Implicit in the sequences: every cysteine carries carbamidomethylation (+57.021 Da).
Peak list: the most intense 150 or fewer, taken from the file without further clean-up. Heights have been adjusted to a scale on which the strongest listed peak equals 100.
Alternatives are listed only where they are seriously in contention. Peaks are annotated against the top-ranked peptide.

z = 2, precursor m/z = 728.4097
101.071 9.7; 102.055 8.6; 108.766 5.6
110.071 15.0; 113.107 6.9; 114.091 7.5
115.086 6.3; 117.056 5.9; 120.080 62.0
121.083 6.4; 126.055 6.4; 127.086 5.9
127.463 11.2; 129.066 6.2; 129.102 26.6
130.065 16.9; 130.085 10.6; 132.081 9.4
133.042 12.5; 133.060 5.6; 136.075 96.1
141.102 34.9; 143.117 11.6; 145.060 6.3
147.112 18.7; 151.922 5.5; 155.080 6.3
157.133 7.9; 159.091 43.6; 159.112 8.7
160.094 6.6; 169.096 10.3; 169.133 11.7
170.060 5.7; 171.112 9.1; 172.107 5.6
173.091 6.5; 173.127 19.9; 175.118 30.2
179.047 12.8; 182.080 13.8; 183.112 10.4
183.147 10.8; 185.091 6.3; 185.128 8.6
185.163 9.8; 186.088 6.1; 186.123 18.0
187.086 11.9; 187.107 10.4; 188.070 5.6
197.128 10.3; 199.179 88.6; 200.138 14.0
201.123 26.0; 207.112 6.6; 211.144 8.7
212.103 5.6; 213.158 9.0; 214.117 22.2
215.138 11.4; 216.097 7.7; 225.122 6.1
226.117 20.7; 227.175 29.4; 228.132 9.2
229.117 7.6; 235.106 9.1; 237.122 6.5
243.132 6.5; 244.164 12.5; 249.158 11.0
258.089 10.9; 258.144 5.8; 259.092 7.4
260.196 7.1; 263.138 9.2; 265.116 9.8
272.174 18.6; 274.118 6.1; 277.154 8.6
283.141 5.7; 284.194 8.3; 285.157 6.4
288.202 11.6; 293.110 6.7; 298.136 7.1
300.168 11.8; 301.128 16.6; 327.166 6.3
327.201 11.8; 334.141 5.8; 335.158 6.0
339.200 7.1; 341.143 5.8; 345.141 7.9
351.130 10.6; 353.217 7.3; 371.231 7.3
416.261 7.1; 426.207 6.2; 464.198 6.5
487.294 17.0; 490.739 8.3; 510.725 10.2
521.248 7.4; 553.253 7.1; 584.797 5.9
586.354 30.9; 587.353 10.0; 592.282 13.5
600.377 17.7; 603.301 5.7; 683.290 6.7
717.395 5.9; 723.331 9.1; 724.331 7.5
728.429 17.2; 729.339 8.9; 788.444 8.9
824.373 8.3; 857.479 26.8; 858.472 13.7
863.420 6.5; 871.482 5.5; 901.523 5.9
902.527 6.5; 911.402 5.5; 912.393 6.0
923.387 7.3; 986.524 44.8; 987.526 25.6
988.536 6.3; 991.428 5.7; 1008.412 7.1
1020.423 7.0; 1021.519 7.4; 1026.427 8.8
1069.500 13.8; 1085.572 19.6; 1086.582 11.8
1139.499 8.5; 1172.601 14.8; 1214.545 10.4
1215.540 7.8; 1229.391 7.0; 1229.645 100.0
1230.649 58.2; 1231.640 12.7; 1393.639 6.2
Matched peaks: 175.12 y_1, 288.20 y_2, 416.26 y_3, 487.29 y_4, 600.38 y_5, 857.48 y_7, 986.52 y_8, 1229.65 y_11, 227.18 b_2, 284.19 b_3, 371.23 b_4, 353.22 b_4-H2O, 199.18 a_2, 258.14 int IGS, 101.07 immonium Q, 102.06 immonium E, 987.53 y_8 isotope, 988.54 y_8 2nd isotope, 1230.65 y_11 isotope
Plausible peptides:
#1 LIGSVEEQLAQLR: 99%
Precursor error: -3.1 ppm
Matched intensity: 26%
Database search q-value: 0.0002
Measured neutral mass: 1454.805 Da
Specificity: one end was not made by the enzyme
Residues the ladder does not order: E7-Q8

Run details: Derived from Homo sapiens. Conditions of this sample: material: saliva. The peptides result from digestion with trypsin. Instrument: Q Exactive, HCD.